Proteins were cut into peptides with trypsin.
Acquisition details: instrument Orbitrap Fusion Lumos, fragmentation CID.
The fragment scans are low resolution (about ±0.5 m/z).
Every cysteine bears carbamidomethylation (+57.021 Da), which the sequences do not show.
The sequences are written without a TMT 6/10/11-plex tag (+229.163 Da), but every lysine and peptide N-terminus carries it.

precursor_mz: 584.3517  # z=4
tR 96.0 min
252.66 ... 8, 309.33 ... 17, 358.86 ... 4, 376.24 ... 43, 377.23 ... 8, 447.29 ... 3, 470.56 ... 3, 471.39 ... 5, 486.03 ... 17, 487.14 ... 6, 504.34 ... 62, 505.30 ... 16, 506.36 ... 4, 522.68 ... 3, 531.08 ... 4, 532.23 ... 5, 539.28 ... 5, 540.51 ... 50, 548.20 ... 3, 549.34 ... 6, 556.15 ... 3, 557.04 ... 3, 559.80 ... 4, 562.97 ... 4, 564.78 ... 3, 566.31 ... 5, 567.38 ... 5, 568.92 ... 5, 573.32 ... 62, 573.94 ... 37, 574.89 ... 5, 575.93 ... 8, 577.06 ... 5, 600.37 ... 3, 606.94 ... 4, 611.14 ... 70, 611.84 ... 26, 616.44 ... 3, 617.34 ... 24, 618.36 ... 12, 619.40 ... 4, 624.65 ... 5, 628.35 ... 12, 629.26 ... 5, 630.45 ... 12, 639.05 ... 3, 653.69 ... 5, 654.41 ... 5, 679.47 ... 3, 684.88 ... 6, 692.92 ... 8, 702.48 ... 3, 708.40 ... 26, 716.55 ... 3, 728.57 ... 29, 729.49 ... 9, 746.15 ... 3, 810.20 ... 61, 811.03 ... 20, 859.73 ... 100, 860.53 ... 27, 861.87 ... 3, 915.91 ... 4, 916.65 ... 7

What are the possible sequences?
LKETEPVEAYVIQK
Estimated confidence: 0.99

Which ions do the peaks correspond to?
y3^2 309.33
y1 376.24
y1 iso1 377.23
y2 504.34
y2 iso1 505.30
y7^2 540.51
y3 617.34
y3 iso1 618.36
b7^2 628.35
b8^2 692.92
y4 716.55
b9^2 728.57
b10^2 810.20
b11^2 859.73

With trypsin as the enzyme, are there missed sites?
The number of missed sites is 1: after K2.

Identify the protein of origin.
Microtubule-associated protein 1B (MAP1B, P46821), residues 867 to 880.

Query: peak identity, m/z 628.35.
m/z 628.35 = b7^2; the first 7 residues (LKETEPV), charge 2+.

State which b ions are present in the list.
b7, b8, b9, b10 and b11.